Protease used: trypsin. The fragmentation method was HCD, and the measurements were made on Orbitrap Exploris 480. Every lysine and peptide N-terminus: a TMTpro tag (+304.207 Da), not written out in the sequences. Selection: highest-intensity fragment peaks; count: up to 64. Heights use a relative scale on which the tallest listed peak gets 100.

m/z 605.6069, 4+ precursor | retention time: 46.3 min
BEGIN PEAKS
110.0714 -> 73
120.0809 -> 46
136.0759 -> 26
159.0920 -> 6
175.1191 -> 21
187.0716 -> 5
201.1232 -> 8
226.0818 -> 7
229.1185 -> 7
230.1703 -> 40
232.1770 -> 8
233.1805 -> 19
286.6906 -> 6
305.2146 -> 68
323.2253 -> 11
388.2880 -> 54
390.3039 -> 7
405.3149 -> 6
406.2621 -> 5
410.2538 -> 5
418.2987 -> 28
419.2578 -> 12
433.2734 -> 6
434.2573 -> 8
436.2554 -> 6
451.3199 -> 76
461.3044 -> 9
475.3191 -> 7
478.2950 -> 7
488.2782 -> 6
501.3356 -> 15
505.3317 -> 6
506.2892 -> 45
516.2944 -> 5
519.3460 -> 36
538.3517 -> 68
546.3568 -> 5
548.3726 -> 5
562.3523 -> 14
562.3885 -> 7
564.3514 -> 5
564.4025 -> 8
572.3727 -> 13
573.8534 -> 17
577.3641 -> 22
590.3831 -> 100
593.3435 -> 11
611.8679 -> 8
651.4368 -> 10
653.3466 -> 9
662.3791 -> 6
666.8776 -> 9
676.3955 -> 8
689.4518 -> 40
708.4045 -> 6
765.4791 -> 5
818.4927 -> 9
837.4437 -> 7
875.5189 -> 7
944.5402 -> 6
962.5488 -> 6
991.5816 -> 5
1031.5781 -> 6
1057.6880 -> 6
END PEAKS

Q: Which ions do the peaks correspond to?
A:
y1: 451.3199
y2: 538.3517
y3: 651.4368
y4: 765.4791
b1: 418.2987
b2: 519.3460
b3: 590.3831
b4: 689.4518
b5: 818.4927
b6: 875.5189
b7: 962.5488
b2-H2O: 501.3356
b3-H2O: 572.3727
b7-H2O: 944.5402
a1: 390.3039
a3: 562.3885
KEN internal: 676.3955
GSMK internal: 708.4045
intact tag: 305.2146

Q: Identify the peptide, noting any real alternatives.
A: LTAVEGSMKENISK (99%)

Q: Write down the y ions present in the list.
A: y1, y2, y3 and y4.

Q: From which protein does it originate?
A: Enhancer of mRNA-decapping protein 4 (EDC4, Q6P2E9), residues 1074 to 1087.